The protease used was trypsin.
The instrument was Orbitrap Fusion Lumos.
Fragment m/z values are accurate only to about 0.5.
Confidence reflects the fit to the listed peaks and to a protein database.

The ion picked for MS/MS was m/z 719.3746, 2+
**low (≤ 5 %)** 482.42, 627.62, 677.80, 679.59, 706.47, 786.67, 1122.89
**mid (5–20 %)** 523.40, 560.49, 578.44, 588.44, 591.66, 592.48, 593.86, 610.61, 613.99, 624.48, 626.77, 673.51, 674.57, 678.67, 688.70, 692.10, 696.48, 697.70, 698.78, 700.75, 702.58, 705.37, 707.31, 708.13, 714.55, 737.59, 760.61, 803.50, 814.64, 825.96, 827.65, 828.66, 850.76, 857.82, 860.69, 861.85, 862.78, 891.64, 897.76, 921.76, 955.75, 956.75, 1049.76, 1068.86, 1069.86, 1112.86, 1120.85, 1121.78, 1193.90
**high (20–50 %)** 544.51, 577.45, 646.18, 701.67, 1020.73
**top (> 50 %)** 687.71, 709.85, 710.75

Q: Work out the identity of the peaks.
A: y4 at 523.40; b6 at 588.44; y5 at 624.48; y12²⁺ at 646.18; b7 at 701.67; b7 isotope at 702.58; precursor-H2O²⁺ at 710.75; y6 at 737.59; a8 at 786.67; b8 at 814.64; y7 at 850.76; b9-H2O at 897.76; y8 at 921.76; y9 at 1049.76; y11 at 1193.90

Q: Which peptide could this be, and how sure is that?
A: FPGSQAILTTQM[Oxidation]K
Conf.: near certain
Other candidates: n/a

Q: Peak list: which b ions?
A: b6, b7 and b8.

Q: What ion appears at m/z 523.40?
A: What appears at m/z 523.40 is y4, namely the last 4 residues (TQMK), charge 1+.

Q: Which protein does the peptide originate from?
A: Carbamoyl phosphate synthase arginine-specific large chain, chloroplastic (SELMODRAFT_440891, D8RF71), residues 461 to 473; number of other genes with the same peptide: 1.

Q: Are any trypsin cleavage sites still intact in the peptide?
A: It has none.